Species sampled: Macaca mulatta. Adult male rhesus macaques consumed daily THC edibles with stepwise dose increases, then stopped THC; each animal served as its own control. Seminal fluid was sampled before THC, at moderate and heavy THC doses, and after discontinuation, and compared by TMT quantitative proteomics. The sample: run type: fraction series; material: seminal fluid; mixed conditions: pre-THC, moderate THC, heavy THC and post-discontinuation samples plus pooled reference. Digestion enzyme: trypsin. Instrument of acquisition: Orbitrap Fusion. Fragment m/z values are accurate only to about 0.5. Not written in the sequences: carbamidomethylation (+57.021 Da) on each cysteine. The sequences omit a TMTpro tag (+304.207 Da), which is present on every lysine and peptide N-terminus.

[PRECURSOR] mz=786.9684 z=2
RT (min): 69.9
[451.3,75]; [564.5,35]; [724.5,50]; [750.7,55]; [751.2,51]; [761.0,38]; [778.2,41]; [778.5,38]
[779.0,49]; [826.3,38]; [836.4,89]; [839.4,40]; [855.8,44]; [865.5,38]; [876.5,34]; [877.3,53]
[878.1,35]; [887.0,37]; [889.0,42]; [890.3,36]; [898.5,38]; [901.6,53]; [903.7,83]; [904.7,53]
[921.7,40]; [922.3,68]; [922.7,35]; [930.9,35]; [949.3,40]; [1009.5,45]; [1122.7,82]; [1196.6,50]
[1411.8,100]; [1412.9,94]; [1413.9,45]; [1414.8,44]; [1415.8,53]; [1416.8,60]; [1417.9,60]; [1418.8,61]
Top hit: QEIGNYLK
Confidence in the match: 90%
Mods: only the fixed ones
Chemical formula: C59[13C]14H119N13[15N]4O20
Error: +3.4 ppm
Matched intensity: 15%
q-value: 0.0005
Assigned peaks:
451.3: y1
564.5: y2
778.2: prec-H2O++
898.5: y5
1009.5: b6
1122.7: b7